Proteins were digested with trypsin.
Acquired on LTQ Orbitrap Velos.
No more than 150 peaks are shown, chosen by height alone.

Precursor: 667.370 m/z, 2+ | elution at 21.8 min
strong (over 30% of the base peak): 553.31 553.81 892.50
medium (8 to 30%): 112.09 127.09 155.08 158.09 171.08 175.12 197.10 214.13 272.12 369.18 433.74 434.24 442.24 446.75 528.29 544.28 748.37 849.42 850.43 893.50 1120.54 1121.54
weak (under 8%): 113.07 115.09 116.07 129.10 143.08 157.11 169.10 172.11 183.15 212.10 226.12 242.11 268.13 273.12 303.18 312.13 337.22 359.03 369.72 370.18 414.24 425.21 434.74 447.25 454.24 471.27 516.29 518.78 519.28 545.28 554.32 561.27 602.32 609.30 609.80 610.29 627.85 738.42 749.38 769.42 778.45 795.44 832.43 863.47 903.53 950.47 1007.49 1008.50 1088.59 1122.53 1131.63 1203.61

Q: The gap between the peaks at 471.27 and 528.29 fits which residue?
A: The gap comes to 57.02. The residue that fits is glycine (G), residue mass 57.02.

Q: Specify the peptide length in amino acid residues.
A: 14 residues long.

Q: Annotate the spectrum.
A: 175.12 [y1] | 303.18 [y3] | 471.27 [y5] | 528.29 [y6] | 738.42 [y8] | 369.72 [y8^2] | 795.44 [y9] | 892.50 [y10] | 446.75 [y10^2] | 553.31 [y12^2] | 442.24 [b4] | 863.47 [b9] | 516.29 [b11^2] | 1088.59 [b12] | 157.11 [y1-H2O] | 158.09 [y1-NH3] | 454.24 [y5-NH3] | 1203.61 [y13-NH3] | 602.32 [y13-NH3^2] | 268.13 [b3-H2O] | 425.21 [b4-NH3] | 414.24 [a4] | 127.09 [int PG-CO] | 155.08 [int PG] | 169.10 [int PA] | 214.13 [int GR] | 226.12 [int GPA] | 112.09 [immonium R-NH3] | 447.25 [y10^2 M+1] | 553.81 [y12^2 M+1] | 554.32 [y12^2 M+2] | 893.50 [y10 M+1]

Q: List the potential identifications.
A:
1) IDGRPGPIGPAGAR, 0.99

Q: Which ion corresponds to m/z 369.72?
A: The ion y8^2 accounts for m/z 369.72: the last 8 residues (PIGPAGAR), charge 2+.